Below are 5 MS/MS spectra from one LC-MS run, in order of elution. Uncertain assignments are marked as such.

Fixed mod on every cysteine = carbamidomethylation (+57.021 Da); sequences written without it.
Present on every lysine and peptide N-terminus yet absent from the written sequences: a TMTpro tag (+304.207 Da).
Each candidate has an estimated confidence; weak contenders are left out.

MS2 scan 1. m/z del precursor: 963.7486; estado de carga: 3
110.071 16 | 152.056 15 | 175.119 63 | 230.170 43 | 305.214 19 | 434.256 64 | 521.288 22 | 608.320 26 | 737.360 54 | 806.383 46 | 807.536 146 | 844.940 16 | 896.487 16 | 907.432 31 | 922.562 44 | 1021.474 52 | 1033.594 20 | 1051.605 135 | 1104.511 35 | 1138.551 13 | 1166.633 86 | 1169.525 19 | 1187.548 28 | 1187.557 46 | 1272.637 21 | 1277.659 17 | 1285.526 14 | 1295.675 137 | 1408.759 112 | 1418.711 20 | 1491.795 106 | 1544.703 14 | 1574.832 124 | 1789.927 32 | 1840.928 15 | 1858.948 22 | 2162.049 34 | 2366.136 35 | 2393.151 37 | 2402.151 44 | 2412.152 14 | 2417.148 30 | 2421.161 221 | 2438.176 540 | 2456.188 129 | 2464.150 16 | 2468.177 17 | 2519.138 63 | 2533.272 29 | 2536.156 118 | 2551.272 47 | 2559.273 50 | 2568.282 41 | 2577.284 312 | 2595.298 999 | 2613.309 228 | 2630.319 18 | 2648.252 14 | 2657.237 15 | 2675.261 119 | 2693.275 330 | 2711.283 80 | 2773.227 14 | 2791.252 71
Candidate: ESSES(+79.97)TNT(+79.97)T(+79.97)IEDEDTKVR
Certainty: leaning
Other possibilities: ESSEST(+79.97)NT(+79.97)T(+79.97)IEDEDTKVR (doubtful)
The fragments leave the site open.
From protein: Calcium/calmodulin-dependent protein kinase type II subunit alpha (Camk2a, P11275)
Matched peaks under the best match:
y_1	175.119
whole tag	305.214
b_1	434.256
b_2	521.288
b_3	608.320
b_4	737.360
b_5-H3PO4	806.383
y_4	807.536
b_6-H3PO4	907.432
y_5	922.562
b_7-H3PO4	1021.474
y_6-H2O	1033.594
y_6	1051.605
y_7	1166.633
y_8-H2O	1277.659
y_8	1295.675
y_9	1408.759
y_10-H3PO4	1491.795

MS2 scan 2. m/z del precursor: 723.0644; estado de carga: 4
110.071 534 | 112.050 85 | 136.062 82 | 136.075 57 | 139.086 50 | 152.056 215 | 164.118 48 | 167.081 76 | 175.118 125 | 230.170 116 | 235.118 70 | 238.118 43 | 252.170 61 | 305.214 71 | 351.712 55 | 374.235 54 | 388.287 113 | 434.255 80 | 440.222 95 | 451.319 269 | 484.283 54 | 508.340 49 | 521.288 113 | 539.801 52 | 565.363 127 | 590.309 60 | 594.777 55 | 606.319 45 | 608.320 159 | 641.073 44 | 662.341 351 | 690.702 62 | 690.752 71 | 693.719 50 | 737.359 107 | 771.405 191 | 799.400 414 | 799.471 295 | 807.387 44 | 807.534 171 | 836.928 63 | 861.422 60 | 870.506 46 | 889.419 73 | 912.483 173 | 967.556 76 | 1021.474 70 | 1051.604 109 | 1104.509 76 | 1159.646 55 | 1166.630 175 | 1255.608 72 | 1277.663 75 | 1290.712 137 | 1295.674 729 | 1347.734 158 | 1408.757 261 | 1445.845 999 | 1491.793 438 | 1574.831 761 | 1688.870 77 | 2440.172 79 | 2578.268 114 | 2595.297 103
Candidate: ESSES(+79.97)TNT(+79.97)T(+79.97)IEDEDTKVR
Certainty: tentative
Other possibilities: ESSES(+79.97)T(+79.97)NTT(+79.97)IEDEDTKVR (doubtful); ESSEST(+79.97)NT(+79.97)T(+79.97)IEDEDTKVR (doubtful); ESSES(+79.97)T(+79.97)NT(+79.97)TIEDEDTKVR (doubtful)
The fragments leave the site open.
From protein: Calcium/calmodulin-dependent protein kinase type II subunit alpha (Camk2a, P11275)
Matched peaks under the best match:
y_1	175.118
whole tag	305.214
b_1	434.255
b_2	521.288
b_3-H2O	590.309
b_3	608.320
b_4	737.359
y_4	807.534
b_7-H3PO4	1021.474
y_6	1051.604
y_7	1166.630
y_8-H2O	1277.663
y_8	1295.674
y_9	1408.757
y_10-H3PO4	1491.793

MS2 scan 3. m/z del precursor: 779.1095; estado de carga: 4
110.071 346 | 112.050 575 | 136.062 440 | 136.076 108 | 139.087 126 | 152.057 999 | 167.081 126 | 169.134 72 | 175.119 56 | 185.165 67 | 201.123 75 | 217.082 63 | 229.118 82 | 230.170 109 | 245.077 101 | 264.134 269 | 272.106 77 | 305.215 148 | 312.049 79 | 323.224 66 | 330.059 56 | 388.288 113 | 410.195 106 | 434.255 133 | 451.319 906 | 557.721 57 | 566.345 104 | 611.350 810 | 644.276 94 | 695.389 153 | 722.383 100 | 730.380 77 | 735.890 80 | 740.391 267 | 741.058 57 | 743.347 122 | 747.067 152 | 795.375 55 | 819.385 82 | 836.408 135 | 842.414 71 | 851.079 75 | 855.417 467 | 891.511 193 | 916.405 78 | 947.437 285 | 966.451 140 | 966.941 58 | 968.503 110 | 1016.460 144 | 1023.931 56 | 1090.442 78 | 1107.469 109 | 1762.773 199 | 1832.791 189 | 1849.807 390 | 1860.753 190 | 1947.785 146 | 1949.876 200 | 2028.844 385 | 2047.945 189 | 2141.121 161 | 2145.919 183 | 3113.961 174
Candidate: ESNSNQCVY(+79.97)AAHN(+0.98)SVVIDECK
Certainty: tentative
Other possibilities: ESNSNQ(+0.98)CVY(+79.97)AAHNSVVIDECK (doubtful); ESNSN(+0.98)QCVY(+79.97)AAHNSVVIDECK (doubtful); ESN(+0.98)SNQCVY(+79.97)AAHNSVVIDECK (doubtful)
Matched peaks under the best match:
immonium H	110.071
immonium Y	136.076
internal ID-CO	201.123
internal DE-CO	217.082
internal ID	229.118
internal DE	245.077
whole tag	305.215
b_1	434.255
y_1	451.319
y_2	611.350
y_3-H2O	722.383
y_3	740.391
b_5-NH3	819.385
b_5	836.408
y_4	855.417
b_6-NH3	947.437
y_5	968.503
b_15^2	1023.931
b_7-NH3	1107.469
b_13	1860.753
b_14	1947.785
b_15-H2O	2028.844
b_16	2145.919

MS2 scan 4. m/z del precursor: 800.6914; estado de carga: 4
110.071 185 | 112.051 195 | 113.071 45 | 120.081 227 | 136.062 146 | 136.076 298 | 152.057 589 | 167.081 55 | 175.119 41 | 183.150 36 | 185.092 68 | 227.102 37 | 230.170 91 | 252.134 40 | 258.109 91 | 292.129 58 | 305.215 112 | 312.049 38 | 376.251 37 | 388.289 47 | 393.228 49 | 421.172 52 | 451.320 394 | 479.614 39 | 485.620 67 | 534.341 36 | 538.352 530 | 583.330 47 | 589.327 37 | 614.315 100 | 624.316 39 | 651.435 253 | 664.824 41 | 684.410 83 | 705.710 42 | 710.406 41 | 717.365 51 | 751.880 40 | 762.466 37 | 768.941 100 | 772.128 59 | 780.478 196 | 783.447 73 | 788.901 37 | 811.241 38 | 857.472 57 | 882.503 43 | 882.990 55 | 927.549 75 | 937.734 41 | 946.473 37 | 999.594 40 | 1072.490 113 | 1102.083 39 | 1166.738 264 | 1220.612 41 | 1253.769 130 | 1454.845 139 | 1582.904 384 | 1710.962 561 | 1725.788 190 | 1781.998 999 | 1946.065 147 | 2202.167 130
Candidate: KQTTVSNSQQAYQEAFEISK
Certainty: confident
Chemical formula: C122[13C]21H230N30[15N]6O45 | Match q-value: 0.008 | From protein: 14-3-3 protein beta/alpha (Ywhab, P35213) | Cleavage: one end was not made by the enzyme
Matched peaks:
immonium F	120.081
immonium Y	136.076
internal QE	258.109
internal YQ	292.129
whole tag	305.215
internal YQE	421.172
y_1	451.320
b_4^2	534.341
y_2	538.352
y_3	651.435
b_7^2	684.410
y_4-H2O	762.466
y_4	780.478
b_9-NH3^2	783.447
b_11-H2O^2	882.503
b_11-NH3^2	882.990
y_5	927.549
b_5	1166.738
b_6	1253.769
b_8	1454.845
b_9	1582.904
b_10	1710.962
b_11	1781.998
b_14	2202.167

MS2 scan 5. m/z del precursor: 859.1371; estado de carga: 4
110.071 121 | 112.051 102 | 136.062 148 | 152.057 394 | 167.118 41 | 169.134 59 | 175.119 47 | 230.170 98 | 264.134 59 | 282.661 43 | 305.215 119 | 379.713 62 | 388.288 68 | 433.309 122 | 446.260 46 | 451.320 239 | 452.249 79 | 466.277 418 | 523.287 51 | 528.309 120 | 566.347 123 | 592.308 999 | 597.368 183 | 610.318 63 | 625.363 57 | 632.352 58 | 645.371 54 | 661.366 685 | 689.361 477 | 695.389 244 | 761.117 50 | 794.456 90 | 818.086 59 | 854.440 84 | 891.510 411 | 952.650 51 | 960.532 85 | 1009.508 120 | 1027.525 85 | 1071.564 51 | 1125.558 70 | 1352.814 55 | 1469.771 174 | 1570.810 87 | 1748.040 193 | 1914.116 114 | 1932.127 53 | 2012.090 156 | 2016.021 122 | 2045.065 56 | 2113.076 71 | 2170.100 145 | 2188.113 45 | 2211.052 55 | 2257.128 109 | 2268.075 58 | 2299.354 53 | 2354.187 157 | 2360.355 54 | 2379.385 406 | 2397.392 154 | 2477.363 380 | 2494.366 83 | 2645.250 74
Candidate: M(+15.99)AS(+79.97)PPPSGPPS(+79.97)AAHTPFHQS(+79.97)PVEDK
Certainty: leaning
Other possibilities: M(+15.99)ASPPPS(+79.97)GPPS(+79.97)AAHTPFHQS(+79.97)PVEDK (doubtful); M(+15.99)AS(+79.97)PPPSGPPSAAHT(+79.97)PFHQS(+79.97)PVEDK (doubtful); M(+15.99)AS(+79.97)PPPS(+79.97)GPPSAAHTPFHQS(+79.97)PVEDK (doubtful)
The fragments leave the site open.
Matched peaks under the best match:
immonium H	110.071
whole tag	305.215
y_1-H2O	433.309
y_5^2	446.260
y_1	451.320
b_1	452.249
b_2	523.287
y_2	566.347
b_3-H3PO4	592.308
b_4-H3PO4	689.361
y_3	695.389
y_4	794.456
y_12-H3PO4^2	854.440
y_5	891.510
y_6-H3PO4	960.532
b_8-H3PO4	1027.525
y_10-H3PO4	1469.771
y_11-H3PO4	1570.810
y_17-H3PO4	2211.052
y_18-H3PO4	2268.075

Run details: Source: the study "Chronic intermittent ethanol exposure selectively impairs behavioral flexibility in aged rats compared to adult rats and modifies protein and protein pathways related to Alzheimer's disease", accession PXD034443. Species: Rattus norvegicus. Conditions of this sample: material: hippocampus; time: young adult (8 weeks old at start); extract: phosphopeptide enrichment; tmt mix: ethanol gavage and water gavage rats; fraction: 10. The digest was prepared with trypsin. The mass spectrometer was Q Exactive HF.